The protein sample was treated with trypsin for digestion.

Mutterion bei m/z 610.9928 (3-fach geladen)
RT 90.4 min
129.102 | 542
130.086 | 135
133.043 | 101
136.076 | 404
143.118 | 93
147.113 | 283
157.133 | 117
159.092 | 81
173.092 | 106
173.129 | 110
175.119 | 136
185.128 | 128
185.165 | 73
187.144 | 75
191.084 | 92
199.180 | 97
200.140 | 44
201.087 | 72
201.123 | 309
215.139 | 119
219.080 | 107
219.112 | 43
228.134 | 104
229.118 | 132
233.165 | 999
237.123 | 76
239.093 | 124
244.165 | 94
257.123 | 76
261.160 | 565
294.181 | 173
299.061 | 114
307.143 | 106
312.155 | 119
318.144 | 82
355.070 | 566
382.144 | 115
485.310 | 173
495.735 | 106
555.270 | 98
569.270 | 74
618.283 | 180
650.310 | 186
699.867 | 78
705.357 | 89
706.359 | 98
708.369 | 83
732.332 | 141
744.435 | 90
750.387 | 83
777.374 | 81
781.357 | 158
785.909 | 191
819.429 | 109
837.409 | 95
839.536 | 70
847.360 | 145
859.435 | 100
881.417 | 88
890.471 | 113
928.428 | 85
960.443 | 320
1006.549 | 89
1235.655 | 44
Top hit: IFATYTQEQVDKIFK
Confidence: weak
Lower-ranked matches: LFATYTQEQVDKIFK, weak
Leucine and isoleucine cannot be told apart here.
Measured neutral mass: 1829.957 Da
Fragment matches (best match): y1-H2O+ 129.10; y1-NH3+ 130.09; Y immonium 136.08; y1+ 147.11; a2+ 233.17; b2+ 261.16; y2+ 294.18; y11++ 699.87; y12++ 750.39; y13++ 785.91; y14++ 859.44; y8+ 1006.55; y10+ 1235.66